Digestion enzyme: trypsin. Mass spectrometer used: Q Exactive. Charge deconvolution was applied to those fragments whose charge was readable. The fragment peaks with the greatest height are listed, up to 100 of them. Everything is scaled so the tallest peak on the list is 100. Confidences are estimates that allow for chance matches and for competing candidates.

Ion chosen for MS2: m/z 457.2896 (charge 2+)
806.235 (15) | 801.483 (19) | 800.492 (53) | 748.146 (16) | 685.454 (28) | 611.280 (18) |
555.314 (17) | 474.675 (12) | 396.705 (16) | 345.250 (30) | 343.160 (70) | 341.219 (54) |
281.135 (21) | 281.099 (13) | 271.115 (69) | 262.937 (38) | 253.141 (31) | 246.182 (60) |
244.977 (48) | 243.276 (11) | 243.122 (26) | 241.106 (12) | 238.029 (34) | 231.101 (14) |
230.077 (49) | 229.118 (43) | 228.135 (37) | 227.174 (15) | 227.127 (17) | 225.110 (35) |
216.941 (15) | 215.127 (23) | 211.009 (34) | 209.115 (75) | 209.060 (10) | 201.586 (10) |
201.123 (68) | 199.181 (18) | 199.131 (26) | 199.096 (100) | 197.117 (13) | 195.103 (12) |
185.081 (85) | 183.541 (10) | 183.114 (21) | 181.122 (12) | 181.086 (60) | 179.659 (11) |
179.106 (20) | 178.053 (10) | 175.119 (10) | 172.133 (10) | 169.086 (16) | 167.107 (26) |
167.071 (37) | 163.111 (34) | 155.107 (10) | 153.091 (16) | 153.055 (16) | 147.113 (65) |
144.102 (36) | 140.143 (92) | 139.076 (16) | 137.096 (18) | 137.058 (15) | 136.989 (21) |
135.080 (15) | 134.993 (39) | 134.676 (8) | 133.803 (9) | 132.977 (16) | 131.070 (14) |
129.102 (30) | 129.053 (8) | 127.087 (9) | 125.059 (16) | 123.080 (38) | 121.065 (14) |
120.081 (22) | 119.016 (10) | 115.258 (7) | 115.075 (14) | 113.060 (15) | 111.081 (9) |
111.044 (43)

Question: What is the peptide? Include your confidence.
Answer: IDNILVVK
Probability: 0.98

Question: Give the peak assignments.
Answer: 129.102 -> y1-H2O | 147.113 -> y1 | 201.123 -> a2 | 229.118 -> b2 | 246.182 -> y2 | 343.160 -> b3 | 345.250 -> y3 | 685.454 -> y6 | 800.492 -> y7

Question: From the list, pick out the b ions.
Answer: b2 and b3.

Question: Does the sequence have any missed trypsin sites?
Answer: No.